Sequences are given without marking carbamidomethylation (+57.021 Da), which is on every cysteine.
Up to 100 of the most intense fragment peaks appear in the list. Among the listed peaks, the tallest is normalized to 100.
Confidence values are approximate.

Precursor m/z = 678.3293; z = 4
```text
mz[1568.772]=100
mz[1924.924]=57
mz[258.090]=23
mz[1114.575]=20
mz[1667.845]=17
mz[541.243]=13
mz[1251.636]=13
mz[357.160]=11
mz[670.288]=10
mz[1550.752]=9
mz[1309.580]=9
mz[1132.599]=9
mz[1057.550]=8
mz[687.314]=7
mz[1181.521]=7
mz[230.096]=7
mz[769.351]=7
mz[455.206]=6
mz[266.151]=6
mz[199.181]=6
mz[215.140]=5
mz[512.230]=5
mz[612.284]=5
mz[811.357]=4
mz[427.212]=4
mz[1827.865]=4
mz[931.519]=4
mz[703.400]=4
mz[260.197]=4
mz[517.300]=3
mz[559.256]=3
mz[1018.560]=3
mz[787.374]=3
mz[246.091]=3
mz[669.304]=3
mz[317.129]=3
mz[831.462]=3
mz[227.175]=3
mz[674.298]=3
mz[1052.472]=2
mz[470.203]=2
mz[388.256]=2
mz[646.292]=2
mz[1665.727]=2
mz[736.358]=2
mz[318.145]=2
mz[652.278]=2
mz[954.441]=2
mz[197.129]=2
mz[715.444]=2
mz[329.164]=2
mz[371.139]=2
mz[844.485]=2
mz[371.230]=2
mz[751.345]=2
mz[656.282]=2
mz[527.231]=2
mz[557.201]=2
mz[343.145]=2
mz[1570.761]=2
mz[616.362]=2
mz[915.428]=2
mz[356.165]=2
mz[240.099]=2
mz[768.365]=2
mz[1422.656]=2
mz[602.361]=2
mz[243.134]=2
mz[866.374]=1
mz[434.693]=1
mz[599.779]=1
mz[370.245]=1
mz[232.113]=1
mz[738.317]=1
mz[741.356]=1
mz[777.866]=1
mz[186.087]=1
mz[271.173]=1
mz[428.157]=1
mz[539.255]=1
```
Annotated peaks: 186.087 internal-NA; 197.129 internal-VP; 215.140 a2; 230.096 internal-PC-CO; 243.134 b2; 246.091 internal-MN; 258.090 internal-PC; 260.197 y2; 317.129 internal-MNA; 318.145 internal-PGY; 356.165 b3-H2O; 357.160 internal-VPC; 370.245 y3-H2O; 371.230 y3-NH3; 388.256 y3; 455.206 internal-PGYH; 470.203 b4-H2O; 517.300 y4; 541.243 b5-H2O; 559.256 b5; 612.284 b6-H2O; 616.362 y5; 669.304 b7-H2O; 670.288 b7-NH3; 674.298 internal-PCVPGY; 687.314 b7; 703.400 y6; 736.358 y13++; 768.365 b8-H2O; 769.351 b8-NH3; 831.462 y7; 1057.550 y9; 1114.575 y10; 1251.636 y11; 1550.752 y14-H2O; 1568.772 y14; 1667.845 y15; 1827.865 y16; 1924.924 y17
Peptide matches:
- EIMNAAGVPCVPGYHGPEQSVEQLK (99%)
Mods: only the fixed ones
Formula: C117H184N32O38S2
Theoretical neutral mass: 2709.2891 Da
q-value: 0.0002
Species: Sordaria macrospora
Observed mass: 2709.288 Da

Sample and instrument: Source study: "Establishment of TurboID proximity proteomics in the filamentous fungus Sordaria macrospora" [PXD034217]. The material is from Sordaria macrospora. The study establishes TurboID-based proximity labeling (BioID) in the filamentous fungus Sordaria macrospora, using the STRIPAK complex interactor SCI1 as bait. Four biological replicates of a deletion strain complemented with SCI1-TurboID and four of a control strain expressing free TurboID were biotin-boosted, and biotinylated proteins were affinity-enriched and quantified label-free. Mycelium ground in liquid nitrogen, lysed, SDS-denatured; biotinylated proteins enriched on Strep-Tactin Sepharose, short SDS-PAGE, in-gel trypsin digest, C18 StageTips; nanoLC C18 50 cm, Q Exactive HF, HCD, label-free quantification (MaxQuant). The protein sample was treated with trypsin for digestion. Spectrometer: Q Exactive HF. Processing: isotope clusters collapsed and converted to charge 1; other peaks left as measured.